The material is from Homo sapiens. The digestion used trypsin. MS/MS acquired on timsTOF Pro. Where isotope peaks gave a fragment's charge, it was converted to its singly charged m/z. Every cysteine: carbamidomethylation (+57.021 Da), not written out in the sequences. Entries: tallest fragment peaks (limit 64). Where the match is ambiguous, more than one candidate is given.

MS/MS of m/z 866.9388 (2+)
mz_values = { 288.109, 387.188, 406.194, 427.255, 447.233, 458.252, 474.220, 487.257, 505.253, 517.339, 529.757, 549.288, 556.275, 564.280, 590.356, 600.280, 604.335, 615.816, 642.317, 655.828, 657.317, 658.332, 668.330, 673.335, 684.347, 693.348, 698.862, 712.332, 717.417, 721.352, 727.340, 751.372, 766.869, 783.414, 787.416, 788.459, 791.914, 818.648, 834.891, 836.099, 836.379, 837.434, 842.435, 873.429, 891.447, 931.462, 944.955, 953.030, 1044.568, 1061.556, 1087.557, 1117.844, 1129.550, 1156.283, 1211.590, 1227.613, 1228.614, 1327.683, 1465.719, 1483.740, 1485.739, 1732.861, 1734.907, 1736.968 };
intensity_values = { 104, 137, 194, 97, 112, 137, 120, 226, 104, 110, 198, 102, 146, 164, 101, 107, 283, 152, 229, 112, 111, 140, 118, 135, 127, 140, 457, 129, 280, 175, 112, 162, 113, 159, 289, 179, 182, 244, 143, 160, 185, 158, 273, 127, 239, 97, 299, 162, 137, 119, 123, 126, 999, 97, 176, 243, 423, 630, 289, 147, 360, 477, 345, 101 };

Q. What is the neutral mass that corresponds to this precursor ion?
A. With 1.00728 as the proton mass, (m/z − 1.00728) × 2 = 1731.863 Da.

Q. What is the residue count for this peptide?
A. It contains 17 residues.

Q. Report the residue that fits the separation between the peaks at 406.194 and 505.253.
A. Peak-to-peak difference 99.059; matches valine (V), residue mass 99.068.

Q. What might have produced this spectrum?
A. {"TKEQANAVSEAVVSSVN": 0.99}

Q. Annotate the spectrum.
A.
* 1129.55 = b11
* 1327.68 = b13
* 1732.86 = precursor
* 698.86 = b14-H2O++
* 1228.61 = b12
* 1485.74 = y15-H2O
* 604.34 = y6
* 842.44 = b8
* 891.45 = y9
* 487.26 = b4
* 529.76 = b10++
* 406.19 = y4
* 791.91 = b16-H2O++
* 1211.59 = b12-NH3
* 751.37 = b15++
* 1483.74 = b15-H2O
* 556.28 = b11-H2O++
* 658.33 = y7-NH3
* 387.19 = int AVSE
* 873.43 = y9-H2O
* 1061.56 = y11
* 655.83 = b13-NH3++
* 505.25 = y5